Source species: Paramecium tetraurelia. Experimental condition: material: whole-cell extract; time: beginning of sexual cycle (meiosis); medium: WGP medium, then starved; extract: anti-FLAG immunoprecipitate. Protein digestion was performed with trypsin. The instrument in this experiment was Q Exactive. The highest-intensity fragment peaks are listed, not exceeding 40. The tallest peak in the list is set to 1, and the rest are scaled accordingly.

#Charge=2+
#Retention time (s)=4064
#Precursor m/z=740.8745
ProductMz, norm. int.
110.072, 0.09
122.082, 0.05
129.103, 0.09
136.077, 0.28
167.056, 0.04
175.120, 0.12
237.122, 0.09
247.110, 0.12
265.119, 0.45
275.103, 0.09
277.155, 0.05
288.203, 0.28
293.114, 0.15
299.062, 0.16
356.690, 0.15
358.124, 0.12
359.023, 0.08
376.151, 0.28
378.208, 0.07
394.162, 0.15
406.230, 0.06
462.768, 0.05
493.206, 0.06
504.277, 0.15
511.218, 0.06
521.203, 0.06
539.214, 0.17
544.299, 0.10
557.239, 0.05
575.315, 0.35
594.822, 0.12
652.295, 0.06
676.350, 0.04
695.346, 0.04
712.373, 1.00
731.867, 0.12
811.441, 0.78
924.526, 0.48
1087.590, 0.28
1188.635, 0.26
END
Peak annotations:
y6 712.373
y7 811.441
y8 924.526
a2 265.119
y5 575.315
y2 288.203
y9 1087.590
b3-18 376.151
imm Y 136.077
y10 1188.635
b4-18 539.214
b2 293.114
b3 394.162
y4 504.277
y6^2+ 356.690
precursor-18^2+ 731.867
y10^2+ 594.822
y1 175.120
y9^2+ 544.299
b2-18 275.103
imm H 110.072
b5-18 652.295
y8^2+ 462.768
int. YL 277.155
y11^2+ 676.350
y6-17 695.346
Call: EYTYLVHASEIR 99%
Modifications: none
Molecular formula: C67H101N17O21
Calculated mass: 1479.7358 Da
Precursor error: -0.9 ppm
From protein: KOW domain-containing protein (GSPATT00023145001, A0E3V5)
Protein's organism: Paramecium tetraurelia
Residues the ladder does not order: S9-E10